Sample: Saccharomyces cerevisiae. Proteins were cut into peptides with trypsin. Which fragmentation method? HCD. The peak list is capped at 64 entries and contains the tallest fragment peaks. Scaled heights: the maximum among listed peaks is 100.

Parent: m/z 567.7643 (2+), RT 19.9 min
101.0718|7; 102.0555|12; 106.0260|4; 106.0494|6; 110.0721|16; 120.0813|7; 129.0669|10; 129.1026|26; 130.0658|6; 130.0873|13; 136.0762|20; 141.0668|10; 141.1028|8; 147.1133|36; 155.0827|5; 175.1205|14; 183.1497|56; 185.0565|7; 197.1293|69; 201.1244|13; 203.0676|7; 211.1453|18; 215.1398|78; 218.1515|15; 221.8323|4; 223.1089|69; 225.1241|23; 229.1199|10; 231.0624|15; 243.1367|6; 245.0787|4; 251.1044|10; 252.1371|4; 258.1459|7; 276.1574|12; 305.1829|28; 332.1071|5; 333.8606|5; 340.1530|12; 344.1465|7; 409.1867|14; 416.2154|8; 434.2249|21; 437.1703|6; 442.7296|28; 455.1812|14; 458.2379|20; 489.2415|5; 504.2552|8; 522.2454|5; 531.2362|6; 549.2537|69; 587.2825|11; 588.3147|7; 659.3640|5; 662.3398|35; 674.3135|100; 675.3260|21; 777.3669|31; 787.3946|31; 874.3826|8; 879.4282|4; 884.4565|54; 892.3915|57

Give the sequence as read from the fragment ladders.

With m/z 567.7643 and charge 2+, the precursor has a neutral mass of 1133.514 Da.

Stepping through the y ions from the C-terminus, beginning from water plus a proton (19.018):
y1 147.1133: +128.0955 = K
y2 218.1515: +71.0382 = A
y3 305.1829: +87.0314 = S
y4 434.2249: +129.0420 = E
y5 549.2537: +115.0288 = D
y6 662.3398: +113.0861 = L/I
y7 777.3669: +115.0271 = D
y8 892.3915: +115.0246 = D
From the final y ion to the whole peptide (MH+): 242.13 = perhaps E + L/I, or K + N (order unknown)

Combined: {242.13}DDLDESAK. These steps give only the mass of each gap. L = Leu or Ile.

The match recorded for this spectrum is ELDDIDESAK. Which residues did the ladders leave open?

EL accounts for the 242.13 gap (calc. 242.127).
The whole peptide comes to 1133.509 Da, against 1133.514 measured.

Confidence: 99%
Assigned peaks:
102.0555: a1
129.1026: y1-H2O
130.0873: y1-NH3
147.1133: y1
201.1244: y2-NH3
215.1398: a2
218.1515: y2
225.1241: b2-H2O
243.1367: b2
305.1829: y3
340.1530: b3-H2O
344.1465: int LDD
416.2154: y4-H2O
434.2249: y4
455.1812: b4-H2O
531.2362: y5-H2O
549.2537: y5
662.3398: y6
777.3669: y7
874.3826: y8-H2O
892.3915: y8